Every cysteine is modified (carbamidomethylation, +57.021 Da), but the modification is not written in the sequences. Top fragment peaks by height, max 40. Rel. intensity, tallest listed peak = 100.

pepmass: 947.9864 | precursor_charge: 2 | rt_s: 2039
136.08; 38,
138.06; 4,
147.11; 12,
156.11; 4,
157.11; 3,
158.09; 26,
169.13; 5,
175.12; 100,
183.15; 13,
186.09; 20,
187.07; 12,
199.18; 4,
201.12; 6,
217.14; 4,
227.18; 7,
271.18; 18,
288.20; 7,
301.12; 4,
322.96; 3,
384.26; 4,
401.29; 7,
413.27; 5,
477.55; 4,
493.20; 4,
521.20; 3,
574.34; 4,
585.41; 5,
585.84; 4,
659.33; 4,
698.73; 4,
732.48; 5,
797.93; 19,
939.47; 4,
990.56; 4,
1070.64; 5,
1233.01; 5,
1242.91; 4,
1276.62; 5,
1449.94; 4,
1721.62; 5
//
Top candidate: NADGYIDREEFAIIIR
Posterior probability: 99%
Mods: none
Calculated mass: 1893.9585 Da
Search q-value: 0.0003
Measured neutral mass: 1893.958 Da
Peak identities:
175.12 y1
136.08 imm(Y)
158.09 a2
186.09 b2
797.93 y13^2
271.18 y2-NH3
187.07 internal AD
227.18 internal II
401.29 y3
288.20 y2
732.48 y6
585.41 y5
939.47 prec-NH3^2
990.56 y8
493.20 a5
384.26 y3-NH3
199.18 internal II-CO
301.12 b3
521.20 b5
157.11 y1-H2O

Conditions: Protein digestion was performed with trypsin. Setup: Q Exactive, HCD.